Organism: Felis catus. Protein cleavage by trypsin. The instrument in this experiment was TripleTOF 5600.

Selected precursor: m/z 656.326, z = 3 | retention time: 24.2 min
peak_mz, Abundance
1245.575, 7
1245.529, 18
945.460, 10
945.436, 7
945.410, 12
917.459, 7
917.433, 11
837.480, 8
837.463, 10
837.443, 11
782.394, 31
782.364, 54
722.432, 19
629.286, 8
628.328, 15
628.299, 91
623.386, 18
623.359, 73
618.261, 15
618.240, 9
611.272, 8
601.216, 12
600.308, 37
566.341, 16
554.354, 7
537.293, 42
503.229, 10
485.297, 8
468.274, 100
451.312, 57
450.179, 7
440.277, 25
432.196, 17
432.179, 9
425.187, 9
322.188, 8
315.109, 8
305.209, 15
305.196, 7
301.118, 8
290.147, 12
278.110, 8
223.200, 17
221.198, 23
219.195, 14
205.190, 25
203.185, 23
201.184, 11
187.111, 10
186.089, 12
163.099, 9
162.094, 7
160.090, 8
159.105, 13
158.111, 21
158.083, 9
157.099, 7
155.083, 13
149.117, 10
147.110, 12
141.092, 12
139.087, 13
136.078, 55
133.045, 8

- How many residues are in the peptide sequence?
  12 residues in total.

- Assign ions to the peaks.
  451.312 y1 +K(itraq8); 566.341 y2 +D; 623.359 y3 +G; 722.432 y4 +V; 837.463 y5 +D; 468.274 b1 +(itraq8)-Y; 628.299 b2 +C(cam); 782.394 b4 +PG; 945.436 b5 +Y; 1245.529 b8 +NAD; 440.277 a1; 600.308 a2; 278.110 int YN; 315.109 int C(cam)PG; 136.078 imm. Y; 305.209 cleaved tag

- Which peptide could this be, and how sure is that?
  (itraq8)-YC(cam)PGYNADVGDK(itraq8) - confident

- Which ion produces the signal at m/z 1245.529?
  m/z 1245.529, ion b8, the first 8 residues (YCPGYNAD), charge 1+.